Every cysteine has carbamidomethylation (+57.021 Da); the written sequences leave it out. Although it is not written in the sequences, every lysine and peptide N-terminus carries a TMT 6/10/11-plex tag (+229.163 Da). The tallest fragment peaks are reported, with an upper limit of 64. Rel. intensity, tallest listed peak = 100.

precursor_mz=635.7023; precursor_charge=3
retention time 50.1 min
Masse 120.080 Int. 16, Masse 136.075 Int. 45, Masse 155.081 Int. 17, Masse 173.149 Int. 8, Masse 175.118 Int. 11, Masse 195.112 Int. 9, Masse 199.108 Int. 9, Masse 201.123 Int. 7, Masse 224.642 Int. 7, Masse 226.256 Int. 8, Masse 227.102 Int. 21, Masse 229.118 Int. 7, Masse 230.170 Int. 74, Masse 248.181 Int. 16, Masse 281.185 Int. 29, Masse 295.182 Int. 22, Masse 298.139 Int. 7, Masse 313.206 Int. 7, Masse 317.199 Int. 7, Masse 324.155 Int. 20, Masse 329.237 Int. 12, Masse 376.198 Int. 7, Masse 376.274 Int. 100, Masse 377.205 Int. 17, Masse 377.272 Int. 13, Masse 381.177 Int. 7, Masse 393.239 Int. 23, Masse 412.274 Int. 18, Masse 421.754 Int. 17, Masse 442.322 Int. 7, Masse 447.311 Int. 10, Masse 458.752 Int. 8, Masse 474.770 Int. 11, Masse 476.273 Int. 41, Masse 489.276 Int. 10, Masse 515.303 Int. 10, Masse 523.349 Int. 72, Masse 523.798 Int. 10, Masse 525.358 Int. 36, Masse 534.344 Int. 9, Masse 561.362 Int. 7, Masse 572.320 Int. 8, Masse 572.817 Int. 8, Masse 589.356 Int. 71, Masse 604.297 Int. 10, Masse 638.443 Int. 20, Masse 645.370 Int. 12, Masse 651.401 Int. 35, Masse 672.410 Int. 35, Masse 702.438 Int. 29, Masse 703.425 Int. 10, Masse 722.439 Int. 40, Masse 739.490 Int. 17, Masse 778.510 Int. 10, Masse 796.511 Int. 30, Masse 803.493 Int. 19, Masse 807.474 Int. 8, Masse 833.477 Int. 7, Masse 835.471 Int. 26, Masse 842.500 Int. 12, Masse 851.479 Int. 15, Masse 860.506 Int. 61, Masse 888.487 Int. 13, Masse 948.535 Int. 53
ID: M[Oxidation]VIITGPPEAQFK, probability 99%
Theoretical neutral mass: 1904.0847 Da; Error: +0.2 ppm; Explained intensity: 66%; Bond coverage: 12 of 12; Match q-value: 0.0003; Residues whose order the peaks leave open: none
Fragment matches:
Masse 120.080 Int. 16 (immonium F), Masse 136.075 Int. 45 (?), Masse 155.081 Int. 17 (int(GP)), Masse 173.149 Int. 8 (?), Masse 175.118 Int. 11 (?), Masse 195.112 Int. 9 (int(PP)), Masse 199.108 Int. 9 (int(PE-CO)), Masse 201.123 Int. 7 (?), Masse 224.642 Int. 7 (?), Masse 226.256 Int. 8 (?), Masse 227.102 Int. 21 (int(PE)), Masse 229.118 Int. 7 (?), Masse 230.170 Int. 74 (intact tag), Masse 248.181 Int. 16 (?), Masse 281.185 Int. 29 (?), Masse 295.182 Int. 22 (?), Masse 298.139 Int. 7 (int(PEA)), Masse 313.206 Int. 7 (?), Masse 317.199 Int. 7 (?), Masse 324.155 Int. 20 (int(PPE)), Masse 329.237 Int. 12 (?), Masse 376.198 Int. 7 (?), Masse 376.274 Int. 100 (y1+), Masse 377.205 Int. 17 (b1+), Masse 377.272 Int. 13 (?), Masse 381.177 Int. 7 (int(GPPE)), Masse 393.239 Int. 23 (?), Masse 412.274 Int. 18 (b2-CH4SO+), Masse 421.754 Int. 17 (?), Masse 442.322 Int. 7 (?), Masse 447.311 Int. 10 (?), Masse 458.752 Int. 8 (?), Masse 474.770 Int. 11 (y6++), Masse 476.273 Int. 41 (b2+), Masse 489.276 Int. 10 (?), Masse 515.303 Int. 10 (?), Masse 523.349 Int. 72 (y2+), Masse 523.798 Int. 10 (?), Masse 525.358 Int. 36 (b3-CH4SO+), Masse 534.344 Int. 9 (?), Masse 561.362 Int. 7 (a3+), Masse 572.320 Int. 8 (?), Masse 572.817 Int. 8 (?), Masse 589.356 Int. 71 (b3+), Masse 604.297 Int. 10 (?), Masse 638.443 Int. 20 (b4-CH4SO+), Masse 645.370 Int. 12 (?), Masse 651.401 Int. 35 (y3+), Masse 672.410 Int. 35 (?), Masse 702.438 Int. 29 (b4+), Masse 703.425 Int. 10 (?), Masse 722.439 Int. 40 (y4+), Masse 739.490 Int. 17 (b5-CH4SO+), Masse 778.510 Int. 10 (?), Masse 796.511 Int. 30 (b6-CH4SO+), Masse 803.493 Int. 19 (b5+), Masse 807.474 Int. 8 (?), Masse 833.477 Int. 7 (y5-H2O+), Masse 835.471 Int. 26 (?), Masse 842.500 Int. 12 (b6-H2O+), Masse 851.479 Int. 15 (y5+), Masse 860.506 Int. 61 (b6+), Masse 888.487 Int. 13 (?), Masse 948.535 Int. 53 (y6+)

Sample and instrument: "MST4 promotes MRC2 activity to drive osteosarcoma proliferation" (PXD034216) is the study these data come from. organism=Homo sapiens. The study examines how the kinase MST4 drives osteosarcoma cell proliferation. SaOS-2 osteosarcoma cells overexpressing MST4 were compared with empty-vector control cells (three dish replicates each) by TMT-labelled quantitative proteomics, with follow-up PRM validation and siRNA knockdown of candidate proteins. The sample: strain: SaOS-2; material: osteosarcoma cells; tmt mix: MST4 overexpression and empty vector control, three replicates each. Digestion of the proteins employed trypsin. Spectra were recorded on Orbitrap Fusion using HCD fragmentation.